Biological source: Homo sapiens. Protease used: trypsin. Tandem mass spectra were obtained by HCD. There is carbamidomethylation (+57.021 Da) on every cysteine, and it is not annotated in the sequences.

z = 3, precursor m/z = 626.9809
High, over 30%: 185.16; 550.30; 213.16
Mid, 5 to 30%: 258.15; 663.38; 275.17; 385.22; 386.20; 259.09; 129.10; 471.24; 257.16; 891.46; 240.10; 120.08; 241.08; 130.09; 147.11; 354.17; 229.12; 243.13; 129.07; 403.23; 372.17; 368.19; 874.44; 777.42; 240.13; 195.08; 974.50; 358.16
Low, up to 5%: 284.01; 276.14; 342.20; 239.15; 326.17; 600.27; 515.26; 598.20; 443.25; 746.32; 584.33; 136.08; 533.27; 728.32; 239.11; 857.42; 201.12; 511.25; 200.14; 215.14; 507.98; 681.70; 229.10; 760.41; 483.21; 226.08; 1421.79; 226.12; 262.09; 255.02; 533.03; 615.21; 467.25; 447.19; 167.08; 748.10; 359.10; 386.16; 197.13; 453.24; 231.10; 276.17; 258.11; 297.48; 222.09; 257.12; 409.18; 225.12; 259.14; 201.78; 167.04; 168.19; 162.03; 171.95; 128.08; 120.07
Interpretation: LVEEIEQM(ox)NNLFQQK 99%
PTMs: oxidation on M8
Calculated mass: 1877.9193 Da
Intensity explained: 78%
Fragment annotation: immonium F = 120.08 | y1-H2O = 129.10 | y1-NH3 = 130.09 | y1 = 147.11 | a2 = 185.16 | int(VE-CO) = 201.12 | b2 = 213.16 | int(EI-CO) = 215.14 | int(EI-H2O) = 225.12 | int(NN) = 229.10 | int(VE) = 229.12 | int(EE-CO) = 231.10 | int(EQ-H2O) = 240.10 | int(EE-H2O) = 241.08 | int(EI) = 243.13 | int(QQ) = 257.12 | y2-H2O = 257.16 | int(EQ) = 258.11 | y2-NH3 = 258.15 | int(EE) = 259.09 | int(M(ox)N) = 262.09 | y2 = 275.17 | int(FQ) = 276.14 | b3 = 342.20 | int(EEI-H2O) = 354.17 | int(VEE) = 358.16 | int(EEI) = 372.17 | y3-H2O = 385.22 | y3-NH3 = 386.20 | y3 = 403.23 | b4 = 471.24 | y8-NH3 2+ = 511.25 | y4-NH3 = 533.27 | y4 = 550.30 | b5 = 584.33 | y5 = 663.38 | y6 = 777.42 | y7-NH3 = 874.44 | y7 = 891.46